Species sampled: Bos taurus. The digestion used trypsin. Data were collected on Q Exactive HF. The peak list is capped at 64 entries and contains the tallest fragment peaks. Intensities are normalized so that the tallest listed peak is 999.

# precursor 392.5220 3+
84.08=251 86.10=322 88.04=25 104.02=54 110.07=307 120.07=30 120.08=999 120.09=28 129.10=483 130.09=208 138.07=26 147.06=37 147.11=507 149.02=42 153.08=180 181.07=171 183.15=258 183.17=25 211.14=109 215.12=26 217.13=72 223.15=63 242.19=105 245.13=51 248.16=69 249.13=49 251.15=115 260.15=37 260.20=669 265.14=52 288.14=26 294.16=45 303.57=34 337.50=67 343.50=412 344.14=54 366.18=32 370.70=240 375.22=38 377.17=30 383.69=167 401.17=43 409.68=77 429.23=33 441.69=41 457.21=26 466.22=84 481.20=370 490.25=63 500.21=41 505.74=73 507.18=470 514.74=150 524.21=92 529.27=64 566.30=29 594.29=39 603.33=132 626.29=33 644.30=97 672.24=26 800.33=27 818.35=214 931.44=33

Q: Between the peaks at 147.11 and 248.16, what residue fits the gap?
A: Difference 101.05, in line with threonine (T) (residue mass 101.05).

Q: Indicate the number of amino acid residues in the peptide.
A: The peptide has 10 residues.

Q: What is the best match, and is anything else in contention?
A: FPLC[+71.0371]DGSHTK
Confidence: 0.99

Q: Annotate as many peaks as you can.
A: Imm-K-NH3 at 84.08, Imm-L/I at 86.10, Imm-D at 88.04, Imm-H at 110.07, Imm-F at 120.08, y1-H2O at 129.10, y1-NH3 at 130.09, y1 at 147.11, int(PL-CO) at 183.15, int(PL) at 211.14, a2 at 217.13, b2 at 245.13, y2 at 248.16, y5^2 at 265.14, int(LC[+71.0371]) at 288.14, y9^3 at 343.50, y7-NH3^2 at 401.17, y7^2 at 409.68, y8-H2O^2 at 457.21, y8^2 at 466.22, y9-H2O^2 at 505.74, y9^2 at 514.74, y5 at 529.27, y6-H2O at 626.29, y6 at 644.30, y7-H2O at 800.33, y7 at 818.35, y8 at 931.44